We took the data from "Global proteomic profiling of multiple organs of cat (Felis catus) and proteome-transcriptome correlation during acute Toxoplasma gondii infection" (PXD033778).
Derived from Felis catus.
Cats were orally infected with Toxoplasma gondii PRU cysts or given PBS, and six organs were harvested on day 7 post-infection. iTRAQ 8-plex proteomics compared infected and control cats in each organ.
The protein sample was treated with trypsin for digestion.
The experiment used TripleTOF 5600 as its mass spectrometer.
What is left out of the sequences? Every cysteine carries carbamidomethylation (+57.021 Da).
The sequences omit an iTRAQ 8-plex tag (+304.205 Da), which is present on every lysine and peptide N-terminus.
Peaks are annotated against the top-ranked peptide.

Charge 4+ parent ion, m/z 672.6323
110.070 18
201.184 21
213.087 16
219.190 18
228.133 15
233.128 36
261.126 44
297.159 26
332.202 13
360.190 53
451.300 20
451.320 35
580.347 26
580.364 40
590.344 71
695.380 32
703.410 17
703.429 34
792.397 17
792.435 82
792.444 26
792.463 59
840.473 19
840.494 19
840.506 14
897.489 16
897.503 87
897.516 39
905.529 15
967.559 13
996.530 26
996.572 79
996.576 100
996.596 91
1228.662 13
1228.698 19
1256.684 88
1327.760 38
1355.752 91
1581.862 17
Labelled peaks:
451.320 y1
580.364 y2
695.380 y3
792.444 y4
905.529 y5
590.344 b3
703.429 b4
840.494 b5
897.516 b6
996.576 b7
1256.684 b9
1355.752 b10
1228.698 a9
213.087 internal PD
228.133 internal IN
233.128 internal PY-CO
261.126 internal PY
360.190 internal VPY
110.070 H immonium
Likeliest peptide: GIDIHGVPYVINVTLPDEK
Confidence: 99%
Calculated monoisotopic mass: 2686.5155 Da
Error: -5.7 ppm
Intensity explained: 53%
Backbone bonds with an ion: 12 of 18
Protein: ATP-dependent RNA helicase (DDX1, A0ABI7X6H9)
Protein positions: 578-596
Protein's organism: Felis catus
Observed mass: 2686.500 Da
Residues whose order the peaks leave open: G1-D3, P8-Y9, I11-T14